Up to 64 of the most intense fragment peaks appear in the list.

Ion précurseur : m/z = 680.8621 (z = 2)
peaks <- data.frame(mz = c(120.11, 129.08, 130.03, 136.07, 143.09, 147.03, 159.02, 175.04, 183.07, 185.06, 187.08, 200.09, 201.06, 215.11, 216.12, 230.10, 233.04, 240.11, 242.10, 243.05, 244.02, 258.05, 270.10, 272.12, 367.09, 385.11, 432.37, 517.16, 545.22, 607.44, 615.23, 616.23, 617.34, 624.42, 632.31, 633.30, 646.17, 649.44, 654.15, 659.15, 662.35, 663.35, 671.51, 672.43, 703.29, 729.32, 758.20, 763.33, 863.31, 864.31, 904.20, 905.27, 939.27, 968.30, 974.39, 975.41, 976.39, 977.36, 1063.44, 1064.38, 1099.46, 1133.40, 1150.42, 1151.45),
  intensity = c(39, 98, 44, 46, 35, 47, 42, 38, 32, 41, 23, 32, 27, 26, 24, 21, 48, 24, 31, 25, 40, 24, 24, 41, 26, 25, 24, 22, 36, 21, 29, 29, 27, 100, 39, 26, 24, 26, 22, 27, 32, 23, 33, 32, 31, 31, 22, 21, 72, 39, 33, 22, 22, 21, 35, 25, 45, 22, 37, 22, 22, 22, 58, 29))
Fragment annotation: 129.08: y1-H2O; 147.03: y1; 183.07: a2; 242.10: y2-H2O; 270.10: a3; 367.09: b4-H2O; 385.11: b4; 432.37: y8²⁺; 545.22: y5; 615.23: y6-NH3 or y12-H2O²⁺; 624.42: y12²⁺; 632.31: y6; 671.51: p-H2O²⁺; 703.29: y7; 729.32: b7; 863.31: y8; 864.31: y8 13C; 976.39: y9; 977.36: y9 13C; 1063.44: y10; 1064.38: y10 13C; 1150.42: y11; 1151.45: y11 13C
Candidate: LPSSIC(cam)ASPTSLK
Match probability: 0.99
Molecular formula: C58H101N15O20S
Calculated monoisotopic mass: 1359.7068 Da
Precursor error: +2.1 ppm
Intensity explained: 44%
Cleavages seen: 9 of 12
Source protein: Glypican-4 (A0A913XP64)
Position in protein: 403-415
Observed mass: 1359.710 Da
Order not shown by the fragments: P9-L12

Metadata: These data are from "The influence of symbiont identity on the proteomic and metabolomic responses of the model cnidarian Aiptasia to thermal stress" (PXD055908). Taxonomy: Exaiptasia diaphana. Sample conditions: material: host tissue fraction (symbionts removed). Protein digestion was performed with trypsin. Instrument: Orbitrap Fusion Lumos, HCD. Fragment tolerance: 0.5 m/z.